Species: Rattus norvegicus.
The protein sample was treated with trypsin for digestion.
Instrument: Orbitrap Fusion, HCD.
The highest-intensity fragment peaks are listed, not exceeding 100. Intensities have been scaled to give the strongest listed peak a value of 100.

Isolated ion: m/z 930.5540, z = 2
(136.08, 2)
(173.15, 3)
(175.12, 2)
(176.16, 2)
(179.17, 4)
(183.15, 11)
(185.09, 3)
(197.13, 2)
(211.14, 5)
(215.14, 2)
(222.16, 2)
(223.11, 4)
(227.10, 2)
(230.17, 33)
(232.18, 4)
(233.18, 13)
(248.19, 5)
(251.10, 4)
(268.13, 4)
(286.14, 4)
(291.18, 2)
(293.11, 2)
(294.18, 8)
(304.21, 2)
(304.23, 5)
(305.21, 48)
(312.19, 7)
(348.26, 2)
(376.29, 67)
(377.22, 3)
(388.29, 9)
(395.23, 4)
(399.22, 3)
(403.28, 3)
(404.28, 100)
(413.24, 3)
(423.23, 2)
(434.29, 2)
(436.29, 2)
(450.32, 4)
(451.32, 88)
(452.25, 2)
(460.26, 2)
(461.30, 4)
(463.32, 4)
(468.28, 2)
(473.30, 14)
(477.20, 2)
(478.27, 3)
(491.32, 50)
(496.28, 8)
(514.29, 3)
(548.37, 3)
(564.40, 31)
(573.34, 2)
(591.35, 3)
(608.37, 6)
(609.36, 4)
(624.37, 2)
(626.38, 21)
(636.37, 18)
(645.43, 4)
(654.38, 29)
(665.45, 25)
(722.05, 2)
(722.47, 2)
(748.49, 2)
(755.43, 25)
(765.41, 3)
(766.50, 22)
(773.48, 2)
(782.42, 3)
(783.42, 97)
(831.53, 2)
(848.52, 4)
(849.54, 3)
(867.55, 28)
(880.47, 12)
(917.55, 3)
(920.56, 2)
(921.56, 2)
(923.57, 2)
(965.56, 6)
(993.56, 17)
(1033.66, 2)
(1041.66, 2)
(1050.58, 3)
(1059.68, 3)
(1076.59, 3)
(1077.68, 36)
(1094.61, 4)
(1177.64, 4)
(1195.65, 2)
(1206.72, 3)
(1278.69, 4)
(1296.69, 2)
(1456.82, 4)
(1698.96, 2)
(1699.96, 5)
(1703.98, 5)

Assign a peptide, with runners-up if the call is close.
#1 (+304.21)-VSYEPITTTLK(+304.21) | 0.99

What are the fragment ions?
immonium Y 136.08, PI-CO internal 183.15, IT-H2O internal 197.13, PI internal 211.14, IT internal 215.14, SY-CO internal 223.11, EP internal 227.10, SY internal 251.10, YE internal 293.11, PIT-H2O internal 294.18, tag ion 305.21, PIT internal 312.19, a1 376.29, b1 404.28, PITT internal 413.24, y1-NH3 434.29, y1 451.32, a2 463.32, b2-H2O 473.30, SYEP internal 477.20, b2 491.32, PITTT internal 514.29, y2 564.40, a3 626.38, b3-H2O 636.37, b3 654.38, y3 665.45, y4-H2O 748.49, a4 755.43, b4-H2O 765.41, y4 766.50, b4 783.42, y5-H2O 849.54, y5 867.55, b5 880.47, a6 965.56, b6 993.56, y7-H2O 1059.68, b7-H2O 1076.59, y7 1077.68, b7 1094.61, b8-H2O 1177.64, b8 1195.65, y8 1206.72, b9-H2O 1278.69, b9 1296.69, y10 1456.82

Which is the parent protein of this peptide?
Sodium channel protein type 3 subunit alpha (Scn3a, P08104), residues 1837 to 1847 (not unique: other genes encoding it, 3).

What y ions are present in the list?
y1, y2, y3, y4, y5, y7, y8 and y10.

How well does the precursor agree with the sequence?
Compared with the calculated m/z (930.5523), the error amounts to +1.8 ppm.